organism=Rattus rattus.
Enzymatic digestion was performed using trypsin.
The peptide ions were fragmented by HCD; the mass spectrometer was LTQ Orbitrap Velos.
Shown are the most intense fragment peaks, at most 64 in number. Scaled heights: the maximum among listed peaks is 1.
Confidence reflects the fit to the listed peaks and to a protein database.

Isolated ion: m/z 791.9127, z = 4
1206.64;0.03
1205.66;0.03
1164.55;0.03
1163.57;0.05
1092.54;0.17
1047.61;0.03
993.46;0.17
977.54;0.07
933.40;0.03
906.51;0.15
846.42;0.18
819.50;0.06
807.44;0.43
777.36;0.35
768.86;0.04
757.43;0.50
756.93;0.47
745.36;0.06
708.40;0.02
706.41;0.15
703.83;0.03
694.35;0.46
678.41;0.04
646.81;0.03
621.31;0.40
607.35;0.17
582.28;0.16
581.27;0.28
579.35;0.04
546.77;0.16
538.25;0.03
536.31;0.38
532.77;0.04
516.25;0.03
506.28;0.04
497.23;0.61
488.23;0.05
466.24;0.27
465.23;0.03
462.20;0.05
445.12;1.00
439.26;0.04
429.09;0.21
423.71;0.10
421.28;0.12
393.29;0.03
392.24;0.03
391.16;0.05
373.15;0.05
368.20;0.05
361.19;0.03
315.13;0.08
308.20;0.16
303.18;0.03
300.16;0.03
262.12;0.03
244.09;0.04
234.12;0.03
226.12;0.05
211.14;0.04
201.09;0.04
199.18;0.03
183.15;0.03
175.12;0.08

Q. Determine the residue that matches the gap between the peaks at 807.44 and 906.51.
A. Between the peaks lies a gap of 99.07, matching valine (V), for which the residue mass is 99.07.

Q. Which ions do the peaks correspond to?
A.
y1 175.12
PL-CO internal 183.15
AE internal 201.09
PL internal 211.14
PQ internal 226.12
NF-CO internal 234.12
EN internal 244.09
NF internal 262.12
VAE internal 300.16
y2 303.18
PPL internal 308.20
AEN internal 315.13
NFV internal 361.19
PQM[Oxidation] internal 373.15
ENF internal 391.16
b1 392.24
PPLL internal 421.28
PLLD internal 439.26
AENF internal 462.20
y3 466.24
b2 506.28
PPLLD internal 536.31
y4 581.27
y4 isotope 582.28
PPLLDA internal 607.35
b3 621.31
y5 694.35
y12++ 708.40
y13++ 756.93
y13++ isotope 757.43
y6 807.44
b5 846.42
y7 906.51
y8 977.54
b6 993.46
b7 1092.54
b8 1163.57
b8 isotope 1164.55
y10 1205.66

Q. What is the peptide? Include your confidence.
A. [iTRAQ8plex]-SNDPQM[Oxidation]VAENFVPPLLDAVLIDYQR (99%)

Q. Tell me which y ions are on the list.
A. y1, y2, y3, y4, y5, y6, y7, y8, y10, y12 and y13.

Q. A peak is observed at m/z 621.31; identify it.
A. Assignment for m/z 621.31: b3, i.e. the first 3 residues (SND), charge 1+.